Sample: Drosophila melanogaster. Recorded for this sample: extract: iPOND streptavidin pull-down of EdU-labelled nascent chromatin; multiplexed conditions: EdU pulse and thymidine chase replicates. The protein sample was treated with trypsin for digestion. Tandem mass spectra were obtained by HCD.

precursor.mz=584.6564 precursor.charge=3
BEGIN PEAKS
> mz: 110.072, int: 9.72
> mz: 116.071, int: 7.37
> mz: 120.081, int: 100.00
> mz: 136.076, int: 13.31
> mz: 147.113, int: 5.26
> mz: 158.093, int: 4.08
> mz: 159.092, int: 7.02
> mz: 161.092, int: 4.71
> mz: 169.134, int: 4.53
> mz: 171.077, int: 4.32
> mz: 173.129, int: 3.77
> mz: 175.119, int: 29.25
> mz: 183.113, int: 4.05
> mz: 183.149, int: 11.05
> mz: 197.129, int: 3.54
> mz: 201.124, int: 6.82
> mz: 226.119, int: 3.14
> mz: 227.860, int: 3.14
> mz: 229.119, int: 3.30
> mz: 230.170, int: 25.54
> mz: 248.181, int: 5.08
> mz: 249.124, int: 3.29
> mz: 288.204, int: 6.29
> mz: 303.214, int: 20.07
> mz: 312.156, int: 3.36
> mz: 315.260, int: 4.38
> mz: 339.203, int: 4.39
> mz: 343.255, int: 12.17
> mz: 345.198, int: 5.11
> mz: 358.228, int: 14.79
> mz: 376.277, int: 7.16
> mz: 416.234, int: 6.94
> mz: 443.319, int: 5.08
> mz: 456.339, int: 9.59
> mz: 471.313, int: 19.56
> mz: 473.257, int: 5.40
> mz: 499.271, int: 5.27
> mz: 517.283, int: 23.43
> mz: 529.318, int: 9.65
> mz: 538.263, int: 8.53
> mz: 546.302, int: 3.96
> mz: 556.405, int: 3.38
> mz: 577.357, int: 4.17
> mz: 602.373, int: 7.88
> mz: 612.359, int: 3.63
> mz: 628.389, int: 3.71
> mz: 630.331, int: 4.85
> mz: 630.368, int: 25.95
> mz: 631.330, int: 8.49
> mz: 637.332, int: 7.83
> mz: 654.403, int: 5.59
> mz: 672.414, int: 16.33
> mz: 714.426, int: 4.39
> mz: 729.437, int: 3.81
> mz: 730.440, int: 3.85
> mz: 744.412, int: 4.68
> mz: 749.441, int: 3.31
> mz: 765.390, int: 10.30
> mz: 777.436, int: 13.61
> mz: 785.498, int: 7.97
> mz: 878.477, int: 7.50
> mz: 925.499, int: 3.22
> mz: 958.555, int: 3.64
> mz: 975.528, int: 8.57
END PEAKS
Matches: {"[+229.1629]-DATLFPLQVSFER": "99%"}
Calculated mass: 1750.9457 Da
Explained intensity: 50%
Cleavages seen: 11 of 12
Explained peaks: 120.081: imm. F, 158.093: y1-NH3, 175.119: y1, 226.119: y3^2, 230.170: tag ion, 339.203: int PLQ, 345.198: b1, 416.234: b2, 499.271: b3-H2O, 517.283: b3, 538.263: y4, 602.373: a4, 612.359: b4-H2O, 630.368: b4, 637.332: y5, 749.441: a5, 765.390: y6, 777.436: b5, 878.477: y7, 975.528: y8